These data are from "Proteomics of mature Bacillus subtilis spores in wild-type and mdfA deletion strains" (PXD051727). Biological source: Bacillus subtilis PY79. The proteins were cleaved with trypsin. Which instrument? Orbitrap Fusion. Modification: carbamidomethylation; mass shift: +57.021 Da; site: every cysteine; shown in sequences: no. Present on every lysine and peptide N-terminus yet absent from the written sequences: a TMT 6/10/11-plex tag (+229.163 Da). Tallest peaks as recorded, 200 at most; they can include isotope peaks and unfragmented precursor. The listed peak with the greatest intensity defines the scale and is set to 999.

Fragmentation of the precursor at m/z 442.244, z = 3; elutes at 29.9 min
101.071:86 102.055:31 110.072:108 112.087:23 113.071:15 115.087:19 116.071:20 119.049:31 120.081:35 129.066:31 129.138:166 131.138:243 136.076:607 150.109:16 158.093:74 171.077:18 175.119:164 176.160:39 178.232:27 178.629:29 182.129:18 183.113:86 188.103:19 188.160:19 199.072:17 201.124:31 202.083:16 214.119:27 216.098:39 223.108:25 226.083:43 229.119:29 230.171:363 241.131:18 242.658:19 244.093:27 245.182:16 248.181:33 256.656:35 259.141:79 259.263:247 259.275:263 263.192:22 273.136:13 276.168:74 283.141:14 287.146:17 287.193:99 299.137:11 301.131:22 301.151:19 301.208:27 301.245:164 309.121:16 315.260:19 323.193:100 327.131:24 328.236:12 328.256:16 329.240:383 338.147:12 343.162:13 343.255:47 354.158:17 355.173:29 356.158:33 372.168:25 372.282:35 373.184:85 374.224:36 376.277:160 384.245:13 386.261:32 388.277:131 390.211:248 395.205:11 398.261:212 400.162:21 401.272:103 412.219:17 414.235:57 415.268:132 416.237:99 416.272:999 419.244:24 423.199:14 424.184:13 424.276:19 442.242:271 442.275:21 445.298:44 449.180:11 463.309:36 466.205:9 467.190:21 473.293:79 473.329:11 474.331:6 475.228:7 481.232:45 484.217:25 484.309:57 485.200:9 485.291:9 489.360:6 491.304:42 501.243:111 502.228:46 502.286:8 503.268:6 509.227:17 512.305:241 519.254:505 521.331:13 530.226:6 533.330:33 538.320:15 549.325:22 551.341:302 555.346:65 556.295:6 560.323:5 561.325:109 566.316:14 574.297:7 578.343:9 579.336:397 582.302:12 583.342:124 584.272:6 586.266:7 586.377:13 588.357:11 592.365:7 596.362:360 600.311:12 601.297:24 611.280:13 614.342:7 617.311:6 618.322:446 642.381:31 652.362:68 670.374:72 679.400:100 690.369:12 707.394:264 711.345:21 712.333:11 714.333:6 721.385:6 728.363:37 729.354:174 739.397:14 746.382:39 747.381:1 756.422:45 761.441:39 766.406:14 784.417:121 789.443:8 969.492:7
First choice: VSYQVENTR
P(correct): 90%
PTMs: only the fixed ones
Chemical formula: C54[13C]4H94N15[15N]O19
Matched intensity: 61%
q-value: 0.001
Protein: DNA-directed RNA polymerase subunit alpha (rpoA, P20429)
Protein positions: 176-184
Peak identities: 175.119 (y1 +R), 276.168 (y2 +T), 390.211 (y3 +N), 519.254 (y4 +E), 618.322 (y5 +V), 746.382 (y6 +Q), 329.240 (b1 +V), 416.272 (b2 +S), 579.336 (b3 +Y), 707.394 (b4 +Q), 158.093 (y1-NH3), 259.141 (y2-NH3), 373.184 (y3-NH3), 501.243 (y4-H2O), 502.228 (y4-NH3), 600.311 (y5-H2O), 601.297 (y5-NH3), 301.151 (y5-NH3++), 728.363 (y6-H2O), 729.354 (y6-NH3), 398.261 (b2-H2O), 561.325 (b3-H2O), 690.369 (b4-NH3), 789.443 (b5-NH3), 301.245 (a1), 388.277 (a2), 551.341 (a3), 679.400 (a4), 442.242 (precursor+++), 188.103 (NT-CO internal), 201.124 (VE-CO internal), 216.098 (NT internal), 226.083 (EN-H2O internal), 229.119 (VE internal), 244.093 (EN internal), 343.162 (VEN internal), 101.071 (Q immonium), 102.055 (E immonium), 112.087 (R-NH3 immonium), 136.076 (Y immonium), 230.171 (intact tag), 129.138 (reporter ion), 131.138 (reporter ion), 747.381 (y6 M+1)